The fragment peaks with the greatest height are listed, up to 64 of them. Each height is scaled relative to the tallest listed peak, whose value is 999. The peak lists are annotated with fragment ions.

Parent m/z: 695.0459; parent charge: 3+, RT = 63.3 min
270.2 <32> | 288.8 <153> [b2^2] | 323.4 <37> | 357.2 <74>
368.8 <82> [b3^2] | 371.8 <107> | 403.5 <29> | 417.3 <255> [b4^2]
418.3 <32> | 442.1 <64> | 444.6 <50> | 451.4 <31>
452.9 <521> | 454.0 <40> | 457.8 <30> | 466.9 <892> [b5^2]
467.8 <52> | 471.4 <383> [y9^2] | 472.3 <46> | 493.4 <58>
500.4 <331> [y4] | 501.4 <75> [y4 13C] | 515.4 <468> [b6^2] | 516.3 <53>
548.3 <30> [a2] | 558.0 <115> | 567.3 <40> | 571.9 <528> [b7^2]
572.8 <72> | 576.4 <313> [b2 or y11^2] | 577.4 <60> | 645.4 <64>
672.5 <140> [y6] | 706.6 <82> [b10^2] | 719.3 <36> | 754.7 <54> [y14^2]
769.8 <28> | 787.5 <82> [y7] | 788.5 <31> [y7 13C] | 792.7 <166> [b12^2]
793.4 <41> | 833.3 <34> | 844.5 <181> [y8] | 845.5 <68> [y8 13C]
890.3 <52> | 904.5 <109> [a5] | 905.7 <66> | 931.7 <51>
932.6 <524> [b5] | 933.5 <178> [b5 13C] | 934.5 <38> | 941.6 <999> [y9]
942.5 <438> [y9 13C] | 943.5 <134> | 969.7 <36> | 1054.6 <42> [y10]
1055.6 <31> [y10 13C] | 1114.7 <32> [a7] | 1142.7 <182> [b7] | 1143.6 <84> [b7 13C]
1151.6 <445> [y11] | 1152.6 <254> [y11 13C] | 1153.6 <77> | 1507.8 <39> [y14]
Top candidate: [iTRAQ8plex]-RDC[Carbamidomethyl]PVPLPGDGDLLVR - confident, 99%
Mods: an iTRAQ 8-plex tag on the N-terminus and carbamidomethylation on C3
Mass error: -1.9 ppm
Cleavages seen: 10 of 15
Protein match: 15-oxoprostaglandin 13-reductase (Ptgr3, D4A264)
Observed mass: 2082.116 Da
Order not fixed by the main ion series: R1-D2, G11-D12, L13-R16

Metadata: The sample under study is from Rattus rattus. Recorded for this sample: material: INS-1E insulinoma cells; strain: INS-1E. The enzyme used for digestion was trypsin. How were the spectra acquired? On LTQ Orbitrap Velos, using CID. Fragment masses are of low resolution, good to about 0.5 m/z.